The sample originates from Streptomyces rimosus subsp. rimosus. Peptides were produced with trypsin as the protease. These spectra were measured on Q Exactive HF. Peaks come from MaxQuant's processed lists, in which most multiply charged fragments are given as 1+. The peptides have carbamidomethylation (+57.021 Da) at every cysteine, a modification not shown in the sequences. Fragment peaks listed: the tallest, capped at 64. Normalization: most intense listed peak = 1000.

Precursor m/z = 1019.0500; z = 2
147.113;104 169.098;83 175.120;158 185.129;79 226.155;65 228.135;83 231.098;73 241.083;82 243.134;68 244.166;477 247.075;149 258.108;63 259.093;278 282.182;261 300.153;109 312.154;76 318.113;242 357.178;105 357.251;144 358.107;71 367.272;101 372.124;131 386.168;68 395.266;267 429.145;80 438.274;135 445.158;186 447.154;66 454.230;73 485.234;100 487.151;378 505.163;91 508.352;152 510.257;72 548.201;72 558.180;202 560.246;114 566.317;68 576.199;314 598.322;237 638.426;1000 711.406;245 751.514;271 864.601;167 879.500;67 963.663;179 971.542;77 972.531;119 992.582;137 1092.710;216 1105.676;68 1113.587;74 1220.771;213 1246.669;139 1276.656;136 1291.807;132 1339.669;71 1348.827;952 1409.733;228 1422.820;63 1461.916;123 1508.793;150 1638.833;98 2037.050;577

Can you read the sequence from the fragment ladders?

The precursor is at m/z 1019.0500, its charge is 2+, and its neutral mass is 2036.085 Da.

y ions read from the C-terminal end; the starting point is water plus a proton (19.018):
y1 147.113: +128.095 = K
y2 244.166: +97.053 = P
y3 357.251: +113.085 = L/I
y(n) 638.426: +281.175 = unidentified residues
y(n) 751.514: +113.088 = L/I
y(n) 864.601: +113.087 = L/I
y(n) 963.663: +99.062 = V
y(n) 1092.710: +129.047 = E
y(n) 1220.771: +128.061 = Q
y(n) 1291.807: +71.036 = A
y(n) 1348.827: +57.020 = G
y(n) 1461.916: +113.089 = L/I
Intact peptide (MH+) less the final y ion: 575.18 = unidentified residues

b ions: N-terminus first, starting mass one proton (1.007):
b2 259.093: +258.086 = possibly E + E
b4 505.163: +246.070 = a gap, perhaps D + M
b5 576.199: +71.036 = A

So far the sequence reads [gap 258.086][gap 246.070]ALGAQEVLL[gap 281.175]LPK, with masses in place of the unread parts. I and L are not distinguished.

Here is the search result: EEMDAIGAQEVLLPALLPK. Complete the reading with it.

EE accounts for the 258.086 gap (calc. 258.085).
MD accounts for the 246.070 gap (calc. 246.067).
PAL accounts for the 281.175 gap (calc. 281.174).
Its calculated mass is 2036.086 Da, and the precursor gives 2036.085.

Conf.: 0.99
Matched peaks: [(638.426, "y6"), (1348.827, "y13"), (244.166, "y2"), (487.151, "b4-H2O"), (576.199, "b5"), (259.093, "b2"), (751.514, "y7"), (395.266, "internal LLPA"), (282.182, "internal LPA"), (318.113, "internal MDA"), (1092.710, "y10"), (1220.771, "y11"), (963.663, "y9"), (864.601, "y8"), (247.075, "internal MD"), (357.251, "y3"), (1291.807, "y12"), (372.124, "b3-H2O"), (1461.916, "y14"), (357.178, "internal QEV"), (147.113, "y1"), (505.163, "b4"), (169.098, "internal PA"), (241.083, "b2-H2O"), (185.129, "internal AI"), (231.098, "a2"), (548.201, "a5"), (386.168, "internal GAQE"), (447.154, "internal EMDA"), (226.155, "y2-H2O"), (258.108, "internal QE")]